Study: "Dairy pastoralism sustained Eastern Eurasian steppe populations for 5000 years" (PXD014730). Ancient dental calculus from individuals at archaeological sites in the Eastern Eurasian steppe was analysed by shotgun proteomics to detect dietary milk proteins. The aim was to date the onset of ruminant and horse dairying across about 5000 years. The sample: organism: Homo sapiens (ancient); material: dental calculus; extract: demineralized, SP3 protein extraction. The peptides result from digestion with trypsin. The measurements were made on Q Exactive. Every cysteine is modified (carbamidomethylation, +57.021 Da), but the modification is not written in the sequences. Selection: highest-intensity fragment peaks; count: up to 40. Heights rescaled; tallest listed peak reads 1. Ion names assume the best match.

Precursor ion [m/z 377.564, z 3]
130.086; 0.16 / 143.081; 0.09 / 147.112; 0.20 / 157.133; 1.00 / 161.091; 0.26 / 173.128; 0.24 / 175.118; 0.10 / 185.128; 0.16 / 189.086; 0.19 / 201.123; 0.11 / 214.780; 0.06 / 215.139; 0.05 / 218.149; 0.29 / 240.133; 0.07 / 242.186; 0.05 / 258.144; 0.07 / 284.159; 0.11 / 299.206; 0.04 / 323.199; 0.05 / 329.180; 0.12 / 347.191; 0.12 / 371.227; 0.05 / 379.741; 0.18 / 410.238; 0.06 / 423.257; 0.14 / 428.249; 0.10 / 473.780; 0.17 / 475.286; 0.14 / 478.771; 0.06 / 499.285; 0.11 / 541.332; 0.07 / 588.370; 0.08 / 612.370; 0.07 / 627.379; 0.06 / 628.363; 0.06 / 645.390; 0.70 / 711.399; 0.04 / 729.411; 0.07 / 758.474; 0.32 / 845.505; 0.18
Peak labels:
- 147.112: y1
- 218.149: y2
- 347.191: y3
- 475.286: y4
- 588.370: y5
- 645.390: y6
- 323.199: y6++
- 758.474: y7
- 379.741: y7++
- 845.505: y8
- 423.257: y8++
- 473.780: y9++
- 185.128: b2
- 130.086: y1-NH3
- 201.123: y2-NH3
- 329.180: y3-H2O
- 627.379: y6-H2O
- 628.363: y6-NH3
- 371.227: y7-NH3++
- 157.133: a2
- 161.091: TS-CO internal
- 189.086: TS internal
- 215.139: LT internal
- 240.133: KE-H2O internal
- 242.186: LK internal
- 258.144: KE internal
- 299.206: GLK internal
- 428.249: GLKE internal
Potential peptides: {"ALTSLGLKEAK": "firm"}
Modified residues: none; Elemental formula: C50H91N13O16; Theoretical neutral mass: 1129.6707 Da; Backbone bonds with an ion: 9 of 10; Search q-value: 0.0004; Residues whose order the peaks leave open: A1-L2